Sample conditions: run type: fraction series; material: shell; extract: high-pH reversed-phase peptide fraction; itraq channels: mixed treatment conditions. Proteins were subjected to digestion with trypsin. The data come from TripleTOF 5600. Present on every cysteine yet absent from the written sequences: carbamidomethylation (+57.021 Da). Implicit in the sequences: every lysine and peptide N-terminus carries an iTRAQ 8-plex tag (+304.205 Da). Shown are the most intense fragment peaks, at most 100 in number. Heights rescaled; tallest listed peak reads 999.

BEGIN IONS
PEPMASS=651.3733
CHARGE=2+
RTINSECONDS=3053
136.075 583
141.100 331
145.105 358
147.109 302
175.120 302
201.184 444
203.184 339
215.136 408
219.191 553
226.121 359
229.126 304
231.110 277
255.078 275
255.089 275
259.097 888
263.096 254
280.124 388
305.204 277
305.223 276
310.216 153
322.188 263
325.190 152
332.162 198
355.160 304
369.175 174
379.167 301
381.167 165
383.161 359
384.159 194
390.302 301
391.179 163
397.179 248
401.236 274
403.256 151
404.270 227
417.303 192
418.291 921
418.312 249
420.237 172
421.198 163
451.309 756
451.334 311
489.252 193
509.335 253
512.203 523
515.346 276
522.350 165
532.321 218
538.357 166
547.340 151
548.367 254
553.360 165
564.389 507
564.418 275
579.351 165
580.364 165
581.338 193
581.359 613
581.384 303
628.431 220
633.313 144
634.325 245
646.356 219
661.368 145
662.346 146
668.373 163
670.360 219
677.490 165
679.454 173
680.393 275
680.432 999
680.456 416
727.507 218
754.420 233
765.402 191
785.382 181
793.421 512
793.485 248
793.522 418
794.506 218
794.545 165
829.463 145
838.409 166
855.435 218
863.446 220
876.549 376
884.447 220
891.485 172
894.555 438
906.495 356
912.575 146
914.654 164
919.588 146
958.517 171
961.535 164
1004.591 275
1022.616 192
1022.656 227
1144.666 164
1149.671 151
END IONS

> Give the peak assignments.
y2	280.124
y7	884.447
b1	418.291
b2	581.359
b3	680.432
b4	793.522
b5	894.555
b6	1022.616
b5-H2O	876.549
b6-H2O	1004.591
a1	390.302
a2	553.360
imm(Y)	136.075

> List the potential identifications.
IYVLTQFN
P(correct): 95%

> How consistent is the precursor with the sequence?
With a calculated m/z of 651.3740, the error comes to -1.0 ppm.

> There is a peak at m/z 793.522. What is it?
That peak, m/z 793.522, is b4: the first 4 residues (IYVL), charge 1+.

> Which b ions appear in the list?
b1, b2, b3, b4, b5 and b6.

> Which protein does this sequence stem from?
Glucose-1-phosphate adenylyltransferase (Ahy_B06g080844, A0A444YJA8), residues 146 to 153 (shared; other genes: 3).